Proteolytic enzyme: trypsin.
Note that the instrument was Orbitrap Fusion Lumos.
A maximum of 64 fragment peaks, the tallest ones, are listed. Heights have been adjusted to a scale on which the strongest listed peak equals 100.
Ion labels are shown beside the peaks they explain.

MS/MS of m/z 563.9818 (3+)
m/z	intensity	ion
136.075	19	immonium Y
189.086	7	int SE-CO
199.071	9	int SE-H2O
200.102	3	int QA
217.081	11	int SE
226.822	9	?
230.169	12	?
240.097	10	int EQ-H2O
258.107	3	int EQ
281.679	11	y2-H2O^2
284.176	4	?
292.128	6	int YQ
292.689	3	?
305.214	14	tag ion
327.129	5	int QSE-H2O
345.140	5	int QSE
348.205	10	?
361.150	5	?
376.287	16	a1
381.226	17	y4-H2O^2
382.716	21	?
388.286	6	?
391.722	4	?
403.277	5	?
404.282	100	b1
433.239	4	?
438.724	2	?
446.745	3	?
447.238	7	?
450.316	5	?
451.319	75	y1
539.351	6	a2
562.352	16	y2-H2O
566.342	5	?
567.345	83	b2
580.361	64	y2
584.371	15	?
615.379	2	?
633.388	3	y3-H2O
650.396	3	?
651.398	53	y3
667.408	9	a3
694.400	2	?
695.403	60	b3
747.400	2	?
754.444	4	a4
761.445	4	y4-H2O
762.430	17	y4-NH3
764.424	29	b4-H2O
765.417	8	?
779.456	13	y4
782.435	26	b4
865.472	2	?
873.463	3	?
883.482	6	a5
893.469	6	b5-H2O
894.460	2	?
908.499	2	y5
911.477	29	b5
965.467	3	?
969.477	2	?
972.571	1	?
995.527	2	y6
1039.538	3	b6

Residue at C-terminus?
Lysine, written K.

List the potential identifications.
(+304.21)-VYQSEQAEK(+304.21), probability 99%

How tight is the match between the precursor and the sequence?
The calculated value is m/z 563.9816, and the resulting error is +0.3 ppm.